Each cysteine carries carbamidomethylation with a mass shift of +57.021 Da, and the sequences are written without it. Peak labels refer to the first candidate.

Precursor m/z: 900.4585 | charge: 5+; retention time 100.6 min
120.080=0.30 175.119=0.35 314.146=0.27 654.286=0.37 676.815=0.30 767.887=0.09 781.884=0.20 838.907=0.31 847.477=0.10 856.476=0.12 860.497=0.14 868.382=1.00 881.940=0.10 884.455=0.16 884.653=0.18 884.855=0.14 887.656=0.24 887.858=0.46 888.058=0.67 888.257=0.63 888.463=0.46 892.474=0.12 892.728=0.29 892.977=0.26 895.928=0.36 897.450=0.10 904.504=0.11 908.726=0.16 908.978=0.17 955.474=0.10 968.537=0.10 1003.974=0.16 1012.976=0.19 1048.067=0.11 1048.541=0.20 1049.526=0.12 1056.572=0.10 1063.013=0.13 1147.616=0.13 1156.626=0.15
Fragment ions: imm(F) 120.080; y1 175.119; b2 314.146; b5 654.286; b11 2+ 676.815; b13 2+ 781.884; b14 2+ 838.907; y7 860.497; b7 868.382; precursor-CH4SO 5+ 887.656; precursor-CH4SO 5+ M+1 887.858; precursor-CH4SO 5+ M+2 888.058; precursor-CH4SO 5+ M+3 888.257; b15 2+ 895.928; b17-H2O 2+ 1003.974; b17 2+ 1012.976
Proposed peptide: (+27.99)-ERPQDVDQREAPLNNFSVAQCQLM(+15.99)KTERPRPNTFIIR (0.35); or another sequence or form (0.65)
Precursor neutral mass: 4497.256 Da

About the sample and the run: The sample is from Homo sapiens. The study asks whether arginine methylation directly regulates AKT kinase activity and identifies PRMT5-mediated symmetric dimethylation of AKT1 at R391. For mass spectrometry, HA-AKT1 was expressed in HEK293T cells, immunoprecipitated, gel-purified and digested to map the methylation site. Conditions of this sample: strain: HEK293T; material: cells; genotype: HA-AKT1 overexpression; time: 48 h post transfection; extract: HA immunoprecipitation, AKT1 gel band. Proteins were digested with trypsin. Precursors were fragmented using HCD; instrument: Orbitrap Fusion Lumos.